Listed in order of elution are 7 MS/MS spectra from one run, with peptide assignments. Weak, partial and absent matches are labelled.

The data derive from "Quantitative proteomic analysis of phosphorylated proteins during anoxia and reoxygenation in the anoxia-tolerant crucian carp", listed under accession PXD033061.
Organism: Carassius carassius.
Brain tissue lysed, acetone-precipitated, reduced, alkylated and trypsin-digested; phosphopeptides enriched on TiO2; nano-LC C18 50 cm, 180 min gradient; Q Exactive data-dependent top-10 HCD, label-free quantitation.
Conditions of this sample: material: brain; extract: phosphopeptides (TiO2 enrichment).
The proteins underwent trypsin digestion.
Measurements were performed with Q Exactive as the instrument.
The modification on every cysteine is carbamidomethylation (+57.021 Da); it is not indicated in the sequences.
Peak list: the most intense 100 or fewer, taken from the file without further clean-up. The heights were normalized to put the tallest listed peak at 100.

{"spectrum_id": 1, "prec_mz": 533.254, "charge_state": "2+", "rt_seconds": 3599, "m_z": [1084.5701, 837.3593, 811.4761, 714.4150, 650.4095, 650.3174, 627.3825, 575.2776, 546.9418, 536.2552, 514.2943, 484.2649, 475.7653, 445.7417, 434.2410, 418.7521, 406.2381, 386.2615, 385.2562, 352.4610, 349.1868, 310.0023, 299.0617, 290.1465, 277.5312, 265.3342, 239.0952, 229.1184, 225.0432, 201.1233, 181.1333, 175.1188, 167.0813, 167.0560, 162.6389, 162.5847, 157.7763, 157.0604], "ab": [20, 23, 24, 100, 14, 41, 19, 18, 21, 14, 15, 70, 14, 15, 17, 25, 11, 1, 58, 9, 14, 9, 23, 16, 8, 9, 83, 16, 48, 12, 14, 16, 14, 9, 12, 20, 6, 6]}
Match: SS[+79.9663]PSLEPLR
Probability: 0.65
Alternatives: S[+79.9663]SPSLEPLR, 0.35
Measured neutral mass: 1064.493 Da
Peak labels (best match): b2-H3PO4 at 157.0604, y1 at 175.1188, y3 at 385.2562, y3 iso1 at 386.2615, y7²⁺ at 406.2381, parent-H3PO4²⁺ at 484.2649, y4 at 514.2943, y5 at 627.3825, y6 at 714.4150

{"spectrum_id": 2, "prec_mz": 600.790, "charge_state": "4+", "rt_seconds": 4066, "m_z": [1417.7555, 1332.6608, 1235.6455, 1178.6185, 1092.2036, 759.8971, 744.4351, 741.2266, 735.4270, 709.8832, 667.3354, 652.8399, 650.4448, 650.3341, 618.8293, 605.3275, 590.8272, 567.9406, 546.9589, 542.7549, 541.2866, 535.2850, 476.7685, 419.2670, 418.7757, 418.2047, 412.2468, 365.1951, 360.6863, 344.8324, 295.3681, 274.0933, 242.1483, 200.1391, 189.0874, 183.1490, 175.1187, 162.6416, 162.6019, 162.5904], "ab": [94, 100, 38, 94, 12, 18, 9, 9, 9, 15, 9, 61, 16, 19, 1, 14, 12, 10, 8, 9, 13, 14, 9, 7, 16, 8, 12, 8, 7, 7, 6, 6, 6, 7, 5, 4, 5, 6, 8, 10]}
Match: NLHQSGFTLS[+79.9663]GPEEAPVRPAGR
Probability: 0.85
Alternatives: another sequence or form, 0.15
Chemical formula: C100H159N32O35P | Monoisotopic mass: 2399.1383 Da | Measured neutral mass: 2399.131 Da
Peak labels: y1 at 175.1187, a2 at 200.1391, b3 at 365.1951, y8²⁺ at 412.2468, y9²⁺ at 476.7685, y10²⁺ at 541.2866, y13-H3PO4²⁺ at 652.8399, y7-NH3 at 735.4270, y15-H3PO4²⁺ at 759.8971, y11 at 1178.6185, y12 at 1235.6455, y14-H3PO4 at 1417.7555

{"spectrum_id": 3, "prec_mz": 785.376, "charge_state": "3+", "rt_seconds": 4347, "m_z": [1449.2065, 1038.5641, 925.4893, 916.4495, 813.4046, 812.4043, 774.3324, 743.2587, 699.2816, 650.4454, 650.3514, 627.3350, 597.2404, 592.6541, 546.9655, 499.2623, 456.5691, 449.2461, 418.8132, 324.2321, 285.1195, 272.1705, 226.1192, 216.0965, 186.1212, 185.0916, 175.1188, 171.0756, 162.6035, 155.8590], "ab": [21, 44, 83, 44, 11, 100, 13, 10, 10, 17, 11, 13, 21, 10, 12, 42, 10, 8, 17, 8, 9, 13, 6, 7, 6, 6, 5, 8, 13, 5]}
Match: VAAHTANFLLNTSGGTTTPASS[+79.9663]R
Probability: 0.45
Alternatives: VAAHTANFLLNTSGGTTTPAS[+79.9663]SR, 0.45
Measured neutral mass: 2353.106 Da
Peak labels (best match): y1 at 175.1188, int(NT) at 216.0965, y5-H3PO4 at 499.2623, y5 at 597.2404, b12²⁺ at 627.3350, b8 at 812.4043, b8 iso1 at 813.4046, y10-H3PO4 at 916.4495, b9 at 925.4893, b10 at 1038.5641

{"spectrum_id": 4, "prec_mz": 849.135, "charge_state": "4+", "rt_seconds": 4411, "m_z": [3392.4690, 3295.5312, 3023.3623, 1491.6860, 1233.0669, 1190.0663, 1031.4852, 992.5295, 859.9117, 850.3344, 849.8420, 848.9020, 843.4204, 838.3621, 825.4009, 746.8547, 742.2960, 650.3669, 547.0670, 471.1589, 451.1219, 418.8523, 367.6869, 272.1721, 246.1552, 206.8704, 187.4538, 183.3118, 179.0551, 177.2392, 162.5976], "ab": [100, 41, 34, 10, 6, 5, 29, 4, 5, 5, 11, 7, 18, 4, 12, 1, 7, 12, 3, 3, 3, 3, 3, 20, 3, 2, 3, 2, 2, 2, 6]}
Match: RPRDEVYDFPTDVQGESALSDSPHQQS[+79.9663]PR
Probability: 0.60
Alternatives: another sequence or form, 0.40
Measured neutral mass: 3392.511 Da
Peak labels: y2 at 272.1721, y6-H3PO4²⁺ at 367.6869, y15²⁺ at 838.3621, b14²⁺ at 859.9117, b8 at 1031.4852, b22²⁺ at 1233.0669, b12 at 1491.6860

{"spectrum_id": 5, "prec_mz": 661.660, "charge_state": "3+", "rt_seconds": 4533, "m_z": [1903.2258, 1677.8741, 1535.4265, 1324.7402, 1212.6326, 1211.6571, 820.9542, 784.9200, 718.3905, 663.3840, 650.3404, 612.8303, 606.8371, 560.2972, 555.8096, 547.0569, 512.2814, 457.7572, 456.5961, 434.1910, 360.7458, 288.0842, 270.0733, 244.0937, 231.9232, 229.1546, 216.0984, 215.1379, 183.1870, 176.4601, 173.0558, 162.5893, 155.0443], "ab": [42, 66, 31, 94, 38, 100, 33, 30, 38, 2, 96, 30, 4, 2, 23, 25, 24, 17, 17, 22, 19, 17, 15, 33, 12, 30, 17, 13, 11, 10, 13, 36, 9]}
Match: DGDQDQLTLDEIKEHVK
Probability: 0.90
Chemical formula: C83H135N23O33 | Monoisotopic mass: 1981.9593 Da | Measured neutral mass: 1981.958 Da
Peak labels: b2-H2O at 155.0443, b2 at 173.0558, int(LT) at 215.1379, int(DQ-CO) at 216.0984, y2-NH3 at 229.1546, int(DQ) at 244.0937, b3-H2O at 270.0733, b3 at 288.0842, y4 at 512.2814, y9²⁺ at 555.8096, y12-NH3²⁺ at 718.3905, y10 at 1211.6571, y11 at 1324.7402, y14-H2O at 1677.8741

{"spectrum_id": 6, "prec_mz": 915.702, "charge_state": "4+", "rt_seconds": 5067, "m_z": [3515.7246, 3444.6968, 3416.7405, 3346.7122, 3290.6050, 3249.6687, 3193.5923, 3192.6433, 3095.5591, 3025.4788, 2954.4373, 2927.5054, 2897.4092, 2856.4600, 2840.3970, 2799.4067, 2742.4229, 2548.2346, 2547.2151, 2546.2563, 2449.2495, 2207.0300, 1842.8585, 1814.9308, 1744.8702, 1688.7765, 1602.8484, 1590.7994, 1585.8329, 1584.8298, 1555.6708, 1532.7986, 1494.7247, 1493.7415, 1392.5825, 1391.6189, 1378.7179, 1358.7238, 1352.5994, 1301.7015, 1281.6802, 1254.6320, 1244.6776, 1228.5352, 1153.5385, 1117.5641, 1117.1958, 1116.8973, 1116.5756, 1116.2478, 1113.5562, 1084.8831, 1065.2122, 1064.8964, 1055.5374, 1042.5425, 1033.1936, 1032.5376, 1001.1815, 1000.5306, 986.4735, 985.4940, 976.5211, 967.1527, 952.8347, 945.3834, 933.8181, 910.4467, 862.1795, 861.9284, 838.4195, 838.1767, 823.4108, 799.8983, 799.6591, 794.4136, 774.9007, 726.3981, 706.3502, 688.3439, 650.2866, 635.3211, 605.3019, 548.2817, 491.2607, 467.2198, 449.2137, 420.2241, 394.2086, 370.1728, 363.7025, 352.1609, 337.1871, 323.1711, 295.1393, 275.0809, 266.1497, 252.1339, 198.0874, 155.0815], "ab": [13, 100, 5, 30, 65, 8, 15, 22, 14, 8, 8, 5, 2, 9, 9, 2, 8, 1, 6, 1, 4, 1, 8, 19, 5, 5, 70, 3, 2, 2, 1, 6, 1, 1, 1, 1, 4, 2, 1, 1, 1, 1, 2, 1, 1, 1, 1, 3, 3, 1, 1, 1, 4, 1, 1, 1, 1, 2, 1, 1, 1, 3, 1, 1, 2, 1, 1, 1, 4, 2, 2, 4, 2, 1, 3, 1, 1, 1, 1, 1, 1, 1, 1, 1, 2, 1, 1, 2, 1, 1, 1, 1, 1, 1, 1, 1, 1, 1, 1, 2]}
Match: GSAPGPPAAGGPPVPSRPGAS[+79.9663]PDPFGGPPPQVPSRPNR
Probability: 0.80
Alternatives: GSAPGPPAAGGPPVPS[+79.9663]RPGASPDPFGGPPPQVPSRPNR, 0.10
Measured neutral mass: 3658.779 Da
Peak labels (best match): int(PG) at 155.0815, b3-H2O at 198.0874, int(PGP) at 252.1339, int(PPA) at 266.1497, b4-H2O at 295.1393, int(PPQ) at 323.1711, int(PPAA) at 337.1871, b5-H2O at 352.1609, y6²⁺ at 363.7025, b5 at 370.1728, int(PPAAG) at 394.2086, int(PPPQ) at 420.2241, b6-H2O at 449.2137, b6 at 467.2198, int(PGPPAA) at 491.2607, b8 at 635.3211, b9-H2O at 688.3439, b9 at 706.3502, y6 at 726.3981, y35⁴⁺ at 861.9284, y35⁴⁺ iso1 at 862.1795, y29³⁺ at 985.4940, b14 at 1113.5562, y11 at 1244.6776, y12 at 1301.7015, y13 at 1358.7238, b18-H2O at 1532.7986, y15-H2O at 1584.8298, y15-H2O iso1 at 1585.8329, b19-NH3 at 1590.7994, y15 at 1602.8484, y17 at 1814.9308, y21 at 2207.0300, y24-H3PO4 at 2449.2495, y24 at 2547.2151, y24 iso1 at 2548.2346, y27-H3PO4 at 2742.4229, y28-H3PO4 at 2799.4067, y27 at 2840.3970, y29-H3PO4 at 2856.4600, y28 at 2897.4092, y30-H3PO4 at 2927.5054, y29 at 2954.4373, y30 at 3025.4788, y32-H3PO4 at 3095.5591, y33-H3PO4 at 3192.6433, y32 at 3193.5923, y34-H3PO4 at 3249.6687, y33 at 3290.6050, y35-H3PO4 at 3346.7122, y35 at 3444.6968, y36 at 3515.7246

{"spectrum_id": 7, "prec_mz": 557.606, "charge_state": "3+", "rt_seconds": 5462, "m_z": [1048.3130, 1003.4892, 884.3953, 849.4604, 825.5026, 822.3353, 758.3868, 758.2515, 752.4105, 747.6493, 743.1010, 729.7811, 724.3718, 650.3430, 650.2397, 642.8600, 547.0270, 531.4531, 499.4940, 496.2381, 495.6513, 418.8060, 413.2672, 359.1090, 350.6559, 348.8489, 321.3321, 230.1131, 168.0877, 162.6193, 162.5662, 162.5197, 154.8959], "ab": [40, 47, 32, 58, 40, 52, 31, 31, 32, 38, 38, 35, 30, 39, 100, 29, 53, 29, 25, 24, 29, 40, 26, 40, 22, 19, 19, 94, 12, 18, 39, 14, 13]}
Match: SNS[+79.9663]PKLDPSELYLK
Probability: 0.40
Alternatives: S[+79.9663]NSPKLDPSELYLK, 0.20; another sequence or form, 0.40
Measured neutral mass: 1669.796 Da
Peak labels (best match): y11-H2O²⁺ at 642.8600, b7-H3PO4 at 724.3718, y6 at 752.4105, b7 at 822.3353, y7 at 849.4604